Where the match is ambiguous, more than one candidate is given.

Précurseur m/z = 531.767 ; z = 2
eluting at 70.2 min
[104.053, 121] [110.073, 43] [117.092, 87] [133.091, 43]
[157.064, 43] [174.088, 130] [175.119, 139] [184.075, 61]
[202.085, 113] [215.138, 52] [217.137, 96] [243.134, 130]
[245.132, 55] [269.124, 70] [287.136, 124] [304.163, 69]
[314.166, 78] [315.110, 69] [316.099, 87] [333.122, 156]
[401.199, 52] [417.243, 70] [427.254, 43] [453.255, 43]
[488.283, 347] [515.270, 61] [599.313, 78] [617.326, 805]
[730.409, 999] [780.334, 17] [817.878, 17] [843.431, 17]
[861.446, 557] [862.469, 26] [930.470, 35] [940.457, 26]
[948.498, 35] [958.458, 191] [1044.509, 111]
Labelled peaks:
175.119: y(1)
304.163: y(2)
417.243: y(3)
488.283: y(4)
617.326: y(5)
730.409: y(6)
861.446: y(7)
948.498: y(8)
202.085: b(2)
333.122: b(3)
287.136: y(2)-17
599.313: y(5)-18
843.431: y(7)-18
930.470: y(8)-18
184.075: b(2)-18
315.110: b(3)-18
316.099: b(3)-17
174.088: a(2)
215.138: internal LE-28
217.137: internal ML-28
243.134: internal LE
245.132: internal ML
427.254: internal LEAI
104.053: Imm-M
Call: NSMLEAIER
Conf.: almost certain
Chemical formula: C43H75N13O16S | Calculated mass: 1061.5175 Da | Matched intensity: 83% | Measured neutral mass: 1061.519 Da | Order not shown by the fragments: none

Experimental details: The sample under study is from Arabidopsis thaliana. Digested with trypsin. What were the spectra measured on? TripleTOF 5600.